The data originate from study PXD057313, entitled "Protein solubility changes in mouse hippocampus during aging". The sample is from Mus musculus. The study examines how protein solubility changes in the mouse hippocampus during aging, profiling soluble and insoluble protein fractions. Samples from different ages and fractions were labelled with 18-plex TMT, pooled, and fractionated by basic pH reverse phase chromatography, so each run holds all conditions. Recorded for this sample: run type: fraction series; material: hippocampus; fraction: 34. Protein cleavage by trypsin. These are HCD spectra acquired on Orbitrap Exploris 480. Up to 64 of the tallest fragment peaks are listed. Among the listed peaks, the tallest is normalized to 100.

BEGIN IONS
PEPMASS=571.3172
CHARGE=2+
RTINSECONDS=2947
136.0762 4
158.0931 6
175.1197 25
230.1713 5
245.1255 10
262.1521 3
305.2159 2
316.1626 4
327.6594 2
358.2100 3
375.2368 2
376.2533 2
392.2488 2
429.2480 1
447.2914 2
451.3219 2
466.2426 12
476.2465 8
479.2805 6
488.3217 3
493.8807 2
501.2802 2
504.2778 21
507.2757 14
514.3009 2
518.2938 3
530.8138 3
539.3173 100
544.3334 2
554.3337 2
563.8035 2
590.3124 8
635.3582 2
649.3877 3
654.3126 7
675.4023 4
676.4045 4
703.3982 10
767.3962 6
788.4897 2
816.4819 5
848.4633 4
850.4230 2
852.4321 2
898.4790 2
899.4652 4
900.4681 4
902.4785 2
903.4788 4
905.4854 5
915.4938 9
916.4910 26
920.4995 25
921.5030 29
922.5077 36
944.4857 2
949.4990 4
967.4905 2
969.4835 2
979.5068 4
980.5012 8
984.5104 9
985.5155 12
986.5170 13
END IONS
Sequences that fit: {"[TMTpro]-SDM[Oxidation]LLSR": 0.99}
Modifications: a TMTpro tag on the N-terminus and oxidation on M3; Chemical formula: C41[13C]7H85N11[15N]2O16S; Mass error: +5.7 ppm; Explained intensity: 42%; Cleavages seen: 6 of 6; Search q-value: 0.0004; Source protein: Protein NipSnap homolog 2 (Nipsnap2, O55126); Species: Mus musculus; Measured neutral mass: 1140.620 Da; Order taken from the database: none
Peak identities: y1-17 = 158.09; y1 = 175.12; y2-17 = 245.13; y2 = 262.15; whole tag = 305.22; y3-17 = 358.21; y3 = 375.24; b1 = 392.25; a2 = 479.28; y4 = 488.32; b2 = 507.28; parent-64^2 = 539.32; b3-64 = 590.31; y5 = 635.36; b3 = 654.31; b4-64 = 703.40; b4 = 767.40; b5-64 = 816.48; b6-18 = 949.50